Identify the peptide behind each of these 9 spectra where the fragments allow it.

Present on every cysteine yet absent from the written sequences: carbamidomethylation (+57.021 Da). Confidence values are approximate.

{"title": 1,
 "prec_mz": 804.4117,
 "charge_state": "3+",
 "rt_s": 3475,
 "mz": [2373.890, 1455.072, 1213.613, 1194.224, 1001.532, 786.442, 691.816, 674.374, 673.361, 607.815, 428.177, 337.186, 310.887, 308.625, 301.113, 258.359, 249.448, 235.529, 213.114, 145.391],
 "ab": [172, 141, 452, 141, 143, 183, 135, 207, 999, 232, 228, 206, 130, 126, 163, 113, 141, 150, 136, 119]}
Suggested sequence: DNAIDQFLAPIPDSQIPQSVSR
How sure: uncertain
Close rivals: -
Peaks accounted for: {"y6+": 673.36, "y6++": 337.19, "y7+": 786.44, "y9+": 1001.53, "y11+": 1213.61, "b3+": 301.11, "internal PDSQ": 428.18}

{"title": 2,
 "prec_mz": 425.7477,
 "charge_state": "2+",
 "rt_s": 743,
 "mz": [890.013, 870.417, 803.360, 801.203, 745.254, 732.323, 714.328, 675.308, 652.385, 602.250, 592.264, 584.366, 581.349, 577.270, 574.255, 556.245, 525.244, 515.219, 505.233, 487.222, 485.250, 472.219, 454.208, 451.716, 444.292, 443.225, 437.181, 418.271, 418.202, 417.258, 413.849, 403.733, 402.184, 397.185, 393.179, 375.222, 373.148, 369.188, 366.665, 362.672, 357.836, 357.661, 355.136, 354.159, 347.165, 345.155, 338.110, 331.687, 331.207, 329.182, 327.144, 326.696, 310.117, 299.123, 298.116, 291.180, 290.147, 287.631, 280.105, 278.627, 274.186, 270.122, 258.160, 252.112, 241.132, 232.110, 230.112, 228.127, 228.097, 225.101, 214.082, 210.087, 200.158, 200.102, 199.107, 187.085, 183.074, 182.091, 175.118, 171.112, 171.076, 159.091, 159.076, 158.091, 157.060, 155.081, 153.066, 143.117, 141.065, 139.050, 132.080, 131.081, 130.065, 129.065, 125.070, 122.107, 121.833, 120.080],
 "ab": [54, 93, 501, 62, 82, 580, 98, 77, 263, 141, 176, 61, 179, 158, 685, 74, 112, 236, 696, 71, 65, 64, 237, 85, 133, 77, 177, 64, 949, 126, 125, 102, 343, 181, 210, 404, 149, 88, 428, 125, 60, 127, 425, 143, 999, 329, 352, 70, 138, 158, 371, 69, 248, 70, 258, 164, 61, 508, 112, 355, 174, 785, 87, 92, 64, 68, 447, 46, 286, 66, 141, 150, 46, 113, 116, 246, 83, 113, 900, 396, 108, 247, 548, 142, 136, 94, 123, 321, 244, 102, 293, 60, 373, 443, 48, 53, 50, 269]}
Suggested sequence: TPAHIGVR
How sure: probable
Close rivals: -
Theoretical neutral mass: 849.4821 Da
Protein: ANK_REP_REGION domain-containing protein (CELE_F22G12.4, O45398)
Order not fixed by the main ion series: none
Peaks accounted for: {"y1+": 175.12, "y2+": 274.19, "y3+": 331.21, "y4+": 444.29, "y5+": 581.35, "y5++": 291.18, "y6+": 652.39, "y6++": 326.70, "y7++": 375.22, "b2+": 199.11, "y1-NH3+": 158.09, "a2+": 171.11}

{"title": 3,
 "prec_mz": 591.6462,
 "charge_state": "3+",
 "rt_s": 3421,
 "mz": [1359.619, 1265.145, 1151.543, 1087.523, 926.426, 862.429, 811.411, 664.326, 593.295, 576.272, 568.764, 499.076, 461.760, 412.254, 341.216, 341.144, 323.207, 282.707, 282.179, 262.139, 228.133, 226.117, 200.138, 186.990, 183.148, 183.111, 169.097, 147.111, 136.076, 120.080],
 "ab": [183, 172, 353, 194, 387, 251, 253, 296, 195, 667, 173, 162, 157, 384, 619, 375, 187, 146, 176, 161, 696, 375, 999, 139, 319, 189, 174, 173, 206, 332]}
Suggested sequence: NLIAPIPQDFAAM[Oxidation]LDK
How sure: secure
Close rivals: -
Theoretical neutral mass: 1771.9179 Da
Protein: Transcription termination factor 2 (CELE_T23H2.3, P91494)
Order not fixed by the main ion series: N1-L2, P5-I6, P7-Q8, A12-L14
Peaks accounted for: {"y1+": 147.11, "y2+": 262.14, "y5+": 593.30, "y6+": 664.33, "y7+": 811.41, "y8+": 926.43, "y10+": 1151.54, "y10++": 576.27, "b2+": 228.13, "b3+": 341.22, "b4+": 412.25, "y8-CH4SO+": 862.43, "b3-H2O+": 323.21, "a2+": 200.14, "internal AP": 169.10, "internal PQ": 226.12, "internal IAP": 282.18, "internal PQD": 341.14, "immonium F": 120.08}

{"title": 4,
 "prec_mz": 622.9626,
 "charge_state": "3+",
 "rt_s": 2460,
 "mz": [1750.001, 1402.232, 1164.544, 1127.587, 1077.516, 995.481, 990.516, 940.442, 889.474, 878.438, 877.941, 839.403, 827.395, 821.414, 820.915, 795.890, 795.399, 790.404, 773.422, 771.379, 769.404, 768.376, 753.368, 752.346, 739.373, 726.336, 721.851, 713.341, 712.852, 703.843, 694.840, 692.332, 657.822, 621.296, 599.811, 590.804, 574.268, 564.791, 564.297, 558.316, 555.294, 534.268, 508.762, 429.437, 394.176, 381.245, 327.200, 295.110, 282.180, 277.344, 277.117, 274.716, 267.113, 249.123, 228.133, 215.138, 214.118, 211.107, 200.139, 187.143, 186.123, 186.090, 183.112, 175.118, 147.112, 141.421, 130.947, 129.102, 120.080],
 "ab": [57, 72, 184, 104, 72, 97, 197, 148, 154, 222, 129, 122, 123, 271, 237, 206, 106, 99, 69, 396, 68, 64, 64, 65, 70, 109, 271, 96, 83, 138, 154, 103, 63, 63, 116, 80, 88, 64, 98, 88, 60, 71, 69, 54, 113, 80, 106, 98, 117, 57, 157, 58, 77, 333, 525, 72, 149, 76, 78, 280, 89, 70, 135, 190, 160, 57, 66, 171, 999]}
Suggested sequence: FENAQISHTFASPFDR
How sure: secure
Close rivals: -
Theoretical neutral mass: 1865.8697 Da
Protein: Histidine phosphatase family protein (CELE_Y18H1A.4, Q9BL94)
Order not fixed by the main ion series: F1-E2, N3-I6, P13-D15
Peaks accounted for: {"y1+": 175.12, "y4+": 534.27, "y5+": 621.30, "y6+": 692.33, "y7+": 839.40, "y8+": 940.44, "y9+": 1077.52, "y10+": 1164.54, "y14++": 795.89, "b2+": 277.12, "y10-NH3++": 574.27, "y12-NH3++": 694.84, "a2+": 249.12, "immonium F": 120.08}

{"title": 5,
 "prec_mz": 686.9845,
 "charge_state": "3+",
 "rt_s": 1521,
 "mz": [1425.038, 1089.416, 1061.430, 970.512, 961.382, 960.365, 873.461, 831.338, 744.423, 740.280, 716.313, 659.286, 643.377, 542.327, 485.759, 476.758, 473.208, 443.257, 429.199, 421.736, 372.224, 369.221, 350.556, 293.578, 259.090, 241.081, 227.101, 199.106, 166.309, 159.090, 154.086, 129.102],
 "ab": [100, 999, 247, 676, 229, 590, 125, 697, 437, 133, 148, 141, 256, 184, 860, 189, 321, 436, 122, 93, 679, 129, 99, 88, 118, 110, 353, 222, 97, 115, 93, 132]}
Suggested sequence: RNSDWGDEEPETTVAPAGK
How sure: secure
Close rivals: -
Theoretical neutral mass: 2057.9290 Da
Protein: CNH domain-containing protein (CELE_F01G4.4, I2HAE5)
Order not fixed by the main ion series: R1-D4, P16-K19
Peaks accounted for: {"y4+": 372.22, "y5+": 443.26, "y6+": 542.33, "y7+": 643.38, "y8+": 744.42, "y9+": 873.46, "y10+": 970.51, "y10++": 485.76, "b4+": 473.21, "b5+": 659.29, "b6+": 716.31, "b7+": 831.34, "b8+": 960.37, "b9+": 1089.42, "y1-H2O+": 129.10, "y10-H2O++": 476.76, "a9+": 1061.43, "internal EP-CO": 199.11, "internal EP": 227.10, "internal EE-H2O": 241.08, "internal EE": 259.09, "internal PETT": 429.20, "immonium W": 159.09}

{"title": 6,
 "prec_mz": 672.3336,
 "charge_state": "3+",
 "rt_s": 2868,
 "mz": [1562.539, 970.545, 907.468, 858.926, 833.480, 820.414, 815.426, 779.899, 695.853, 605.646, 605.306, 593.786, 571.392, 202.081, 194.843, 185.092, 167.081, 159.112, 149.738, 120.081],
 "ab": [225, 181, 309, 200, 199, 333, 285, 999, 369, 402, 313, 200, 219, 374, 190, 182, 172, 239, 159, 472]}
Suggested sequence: SNPSAPAYEQHFDLLLGR
How sure: probable
Close rivals: -
Theoretical neutral mass: 2013.9908 Da
Protein: Dynein heavy chain, cytoplasmic (dhc-1, Q19020)
Order not fixed by the main ion series: S1-N2, P6-A7, Y8-Q10, F12-D13, L14-R18
Peaks accounted for: {"y5+": 571.39, "y7+": 833.48, "y8+": 970.55, "y11++": 695.85, "y13++": 779.90, "y14++": 815.43, "y15++": 858.93, "y16++": 907.47, "y16+++": 605.31, "b2+": 202.08, "internal PS-H2O": 167.08, "internal PS": 185.09, "immonium F": 120.08, "y16+++ M+1": 605.65}

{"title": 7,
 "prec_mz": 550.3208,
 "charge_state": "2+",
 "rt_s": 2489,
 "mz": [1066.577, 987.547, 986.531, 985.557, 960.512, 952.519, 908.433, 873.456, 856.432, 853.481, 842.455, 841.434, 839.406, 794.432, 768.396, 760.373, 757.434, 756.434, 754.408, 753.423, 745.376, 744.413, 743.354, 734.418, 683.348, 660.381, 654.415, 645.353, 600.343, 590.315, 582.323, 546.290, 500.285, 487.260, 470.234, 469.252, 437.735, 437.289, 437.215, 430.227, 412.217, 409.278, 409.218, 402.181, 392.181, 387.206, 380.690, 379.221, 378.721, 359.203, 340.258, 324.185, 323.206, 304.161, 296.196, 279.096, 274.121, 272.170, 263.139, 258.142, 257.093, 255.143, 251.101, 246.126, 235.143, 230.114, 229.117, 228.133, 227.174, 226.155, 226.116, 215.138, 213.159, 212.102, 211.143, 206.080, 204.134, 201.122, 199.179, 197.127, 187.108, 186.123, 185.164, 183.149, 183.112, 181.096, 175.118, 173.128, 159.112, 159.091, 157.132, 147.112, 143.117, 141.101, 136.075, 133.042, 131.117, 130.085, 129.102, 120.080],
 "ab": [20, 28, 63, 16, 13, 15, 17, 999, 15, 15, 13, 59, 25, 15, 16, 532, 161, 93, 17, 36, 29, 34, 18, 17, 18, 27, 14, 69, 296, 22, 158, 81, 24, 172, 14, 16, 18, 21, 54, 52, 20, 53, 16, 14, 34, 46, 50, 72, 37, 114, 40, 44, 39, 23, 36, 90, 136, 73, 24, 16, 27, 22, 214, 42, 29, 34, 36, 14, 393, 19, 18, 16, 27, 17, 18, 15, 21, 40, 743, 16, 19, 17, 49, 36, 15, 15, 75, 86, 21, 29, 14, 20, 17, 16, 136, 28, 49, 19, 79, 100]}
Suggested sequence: LILCLQSPR
How sure: secure
Close rivals: -
Theoretical neutral mass: 1098.6220 Da
Protein: Importin N-terminal domain-containing protein (imb-1, Q9BIB8)
Order not fixed by the main ion series: none
Peaks accounted for: {"y1+": 175.12, "y2+": 272.17, "y3+": 359.20, "y4+": 487.26, "y5+": 600.34, "y6+": 760.37, "y6++": 380.69, "y7+": 873.46, "y8+": 986.53, "b2+": 227.17, "b3+": 340.26, "b4+": 500.29, "y2-NH3+": 255.14, "y4-H2O+": 469.25, "y4-NH3+": 470.23, "y6-NH3+": 743.35, "y7-NH3+": 856.43, "a2+": 199.18, "internal LC-CO": 246.13, "internal LC": 274.12, "internal ILC": 387.21, "internal CLQ": 402.18, "immonium C(cam)": 133.04}

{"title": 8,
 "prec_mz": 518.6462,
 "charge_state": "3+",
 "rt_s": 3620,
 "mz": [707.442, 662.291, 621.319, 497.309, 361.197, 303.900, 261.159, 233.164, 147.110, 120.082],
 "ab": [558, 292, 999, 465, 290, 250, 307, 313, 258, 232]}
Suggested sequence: VGLNIPLLIGGATTSK
How sure: probable
Close rivals: -
Theoretical neutral mass: 1552.9188 Da
Protein: Probable methionine synthase (metr-1, Q09582)
Order not fixed by the main ion series: V1-I5, P6-L7, G10-S15
Peaks accounted for: {"y1+": 147.11, "y7+": 621.32, "b5+": 497.31, "b7+": 707.44}

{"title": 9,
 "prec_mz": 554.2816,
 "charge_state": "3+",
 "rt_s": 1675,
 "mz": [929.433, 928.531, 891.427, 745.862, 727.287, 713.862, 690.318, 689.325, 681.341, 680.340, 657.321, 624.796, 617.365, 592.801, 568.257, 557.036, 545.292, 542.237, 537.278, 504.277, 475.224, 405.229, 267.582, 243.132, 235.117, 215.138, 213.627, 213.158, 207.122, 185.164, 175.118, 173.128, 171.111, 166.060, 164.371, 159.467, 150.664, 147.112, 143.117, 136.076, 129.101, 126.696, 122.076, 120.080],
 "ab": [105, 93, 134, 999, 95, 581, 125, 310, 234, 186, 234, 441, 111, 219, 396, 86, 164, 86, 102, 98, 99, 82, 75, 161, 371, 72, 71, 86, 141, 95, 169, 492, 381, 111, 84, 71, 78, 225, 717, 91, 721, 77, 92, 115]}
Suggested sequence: AVLELGEERENM[Oxidation]VR
How sure: probable
Close rivals: -
Theoretical neutral mass: 1659.8250 Da
Protein: ANK_REP_REGION domain-containing protein (CELE_R31.2, Q22015)
Order not fixed by the main ion series: A1-V2, G6-E7, E8-V13
Peaks accounted for: {"y1+": 175.12, "y7++": 475.22, "y9++": 568.26, "y10++": 624.80, "y11++": 689.33, "y12++": 745.86, "b2+": 171.11, "y10-CH4SO++": 592.80, "y11-CH4SO++": 657.32, "y12-CH4SO++": 713.86, "a2+": 143.12}

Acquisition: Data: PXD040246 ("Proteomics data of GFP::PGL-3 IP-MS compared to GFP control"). Species: Caenorhabditis elegans. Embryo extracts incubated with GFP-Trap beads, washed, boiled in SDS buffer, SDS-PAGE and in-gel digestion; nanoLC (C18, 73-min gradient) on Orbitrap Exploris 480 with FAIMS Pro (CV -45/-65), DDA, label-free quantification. Sample conditions: material: embryos; treatment: heat stress (26 °C); extract: GFP-Trap immunoprecipitation. Cleaved with trypsin. The fragmentation method was HCD, and the measurements were made on Orbitrap Exploris 480.